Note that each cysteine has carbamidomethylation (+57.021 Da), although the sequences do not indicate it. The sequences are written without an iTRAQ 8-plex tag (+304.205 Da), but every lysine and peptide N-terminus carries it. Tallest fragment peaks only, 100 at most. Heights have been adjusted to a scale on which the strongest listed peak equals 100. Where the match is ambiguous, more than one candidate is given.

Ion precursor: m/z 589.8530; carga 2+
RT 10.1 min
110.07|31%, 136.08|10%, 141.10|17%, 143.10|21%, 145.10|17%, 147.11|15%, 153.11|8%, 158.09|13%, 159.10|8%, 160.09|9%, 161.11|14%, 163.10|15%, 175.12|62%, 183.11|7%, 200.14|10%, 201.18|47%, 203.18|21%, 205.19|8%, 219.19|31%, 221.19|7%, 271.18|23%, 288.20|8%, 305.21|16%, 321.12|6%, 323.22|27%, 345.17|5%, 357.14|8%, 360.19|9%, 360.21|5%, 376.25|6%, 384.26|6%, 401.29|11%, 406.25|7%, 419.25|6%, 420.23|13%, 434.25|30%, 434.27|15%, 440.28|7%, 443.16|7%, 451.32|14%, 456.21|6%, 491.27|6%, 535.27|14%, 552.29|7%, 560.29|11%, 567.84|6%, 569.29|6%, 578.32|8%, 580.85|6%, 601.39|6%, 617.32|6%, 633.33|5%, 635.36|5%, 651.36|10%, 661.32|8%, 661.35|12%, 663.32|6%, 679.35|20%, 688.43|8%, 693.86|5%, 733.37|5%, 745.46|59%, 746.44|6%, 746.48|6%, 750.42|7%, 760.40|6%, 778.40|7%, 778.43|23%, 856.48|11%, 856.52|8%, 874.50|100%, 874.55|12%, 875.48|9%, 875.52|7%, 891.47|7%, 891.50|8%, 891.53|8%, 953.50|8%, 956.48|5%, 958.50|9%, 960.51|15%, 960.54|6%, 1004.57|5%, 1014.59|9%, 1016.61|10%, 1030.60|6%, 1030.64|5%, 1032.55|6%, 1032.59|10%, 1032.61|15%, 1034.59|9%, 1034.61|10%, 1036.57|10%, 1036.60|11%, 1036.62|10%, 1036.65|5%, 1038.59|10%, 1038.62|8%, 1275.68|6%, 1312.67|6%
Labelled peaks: 175.12: y1; 288.20: y2; 401.29: y3; 601.39: y5; 688.43: y6; 745.46: y7; 434.25: b1; 491.27: b2; 578.32: b3; 679.35: b4; 778.43: b5; 891.50: b6; 158.09: y1-NH3; 271.18: y2-NH3; 384.26: y3-NH3; 560.29: b3-H2O; 661.35: b4-H2O; 760.40: b5-H2O; 651.36: a4; 750.42: a5; 580.85: parent-H2O++; 345.17: internal GSTV
Rank 1: EGSTVILR
Conf.: very high, 99%
Modified residues: only the fixed ones
Chemical formula: C44[13C]7H91N14[15N]O16
Theoretical neutral mass: 1177.6973 Da
Share of listed intensity explained: 28%
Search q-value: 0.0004
Source protein: Single-stranded DNA binding protein Ssb-like OB fold domain-containing protein (Ahy_A03g011090, A0A445DPJ7)
Protein positions: 80-87
Observed mass: 1177.691 Da
Residues the ladder does not order: none

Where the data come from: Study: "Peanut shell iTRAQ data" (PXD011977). The sample under study is from Arachis hypogaea. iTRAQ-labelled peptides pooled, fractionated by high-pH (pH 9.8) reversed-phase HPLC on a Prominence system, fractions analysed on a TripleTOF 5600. Experimental condition: run type: fraction series; material: shell; extract: high-pH reversed-phase peptide fraction; itraq channels: mixed treatment conditions. Digestion enzyme: trypsin. Which instrument? TripleTOF 5600.